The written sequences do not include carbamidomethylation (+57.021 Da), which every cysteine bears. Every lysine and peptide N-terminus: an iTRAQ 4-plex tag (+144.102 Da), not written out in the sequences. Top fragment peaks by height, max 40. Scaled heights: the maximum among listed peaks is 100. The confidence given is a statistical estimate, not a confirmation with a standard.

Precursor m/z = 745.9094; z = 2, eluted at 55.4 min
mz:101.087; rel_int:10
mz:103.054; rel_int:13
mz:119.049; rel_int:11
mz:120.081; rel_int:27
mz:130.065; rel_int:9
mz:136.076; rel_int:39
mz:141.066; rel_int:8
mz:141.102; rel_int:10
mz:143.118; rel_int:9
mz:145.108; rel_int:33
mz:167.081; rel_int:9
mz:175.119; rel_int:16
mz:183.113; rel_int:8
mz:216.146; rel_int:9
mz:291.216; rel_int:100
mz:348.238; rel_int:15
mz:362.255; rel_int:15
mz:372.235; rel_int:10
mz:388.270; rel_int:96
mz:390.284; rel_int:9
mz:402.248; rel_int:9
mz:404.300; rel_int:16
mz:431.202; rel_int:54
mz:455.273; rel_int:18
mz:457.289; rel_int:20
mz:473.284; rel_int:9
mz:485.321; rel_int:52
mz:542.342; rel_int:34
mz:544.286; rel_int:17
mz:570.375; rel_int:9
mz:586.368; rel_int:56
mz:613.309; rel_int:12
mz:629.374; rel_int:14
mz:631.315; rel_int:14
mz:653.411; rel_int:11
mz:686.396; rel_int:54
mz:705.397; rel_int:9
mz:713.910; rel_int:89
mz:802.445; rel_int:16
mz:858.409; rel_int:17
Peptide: LNM[+15.9949]GITDLQGLR
Est. probability: 0.90
Other possibilities: nothing close
Modified residues: oxidation on M3
Error: -0.1 ppm
Intensity explained: 25%
Cleavages seen: 5 of 11
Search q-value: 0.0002
Order not shown by the fragments: L1-N2, M3-I5, T6-D7, Q9-L11
Interpreted peaks:
- y1, 175.119
- y4, 473.284
- y5, 586.368
- y7, 802.445
- b2, 372.235
- y4-H2O, 455.273
- p-CH4SO^2, 713.910
- whole tag, 145.108

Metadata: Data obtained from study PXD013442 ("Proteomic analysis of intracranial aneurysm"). Source species: Homo sapiens. The digestion used trypsin. These are HCD spectra acquired on LTQ Orbitrap.